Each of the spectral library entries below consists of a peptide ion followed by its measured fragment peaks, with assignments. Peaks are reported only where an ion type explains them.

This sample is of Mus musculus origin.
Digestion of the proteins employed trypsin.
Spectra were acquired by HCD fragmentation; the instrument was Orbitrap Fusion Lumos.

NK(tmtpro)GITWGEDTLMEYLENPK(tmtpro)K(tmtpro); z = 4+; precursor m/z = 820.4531
136.076	15	immonium Y
159.091	50	immonium W
187.072	13	internal GE
243.134	14	internal LE
260.140	22	internal TW-CO
265.666	19	b2-NH3 2+
274.180	23	b2 2+
288.134	27	internal TW
305.214	38	intact tag
451.320	60	y1
490.841	100	y3 2+
522.302	24	b7-H2O 2+
547.354	59	b2
604.374	76	b3
612.385	30	y5 2+
668.927	38	y6 2+
689.461	24	a4
717.459	49	b4
750.458	37	y7 2+
800.495	20	b5-H2O
806.474	16	y8-NH3 2+
814.980	35	y8 2+
818.506	36	b5
880.501	60	y9 2+
980.679	56	y3
1004.586	18	b6
1094.717	18	y4
1129.604	18	y14-NH3 2+
Chance of being right: 99%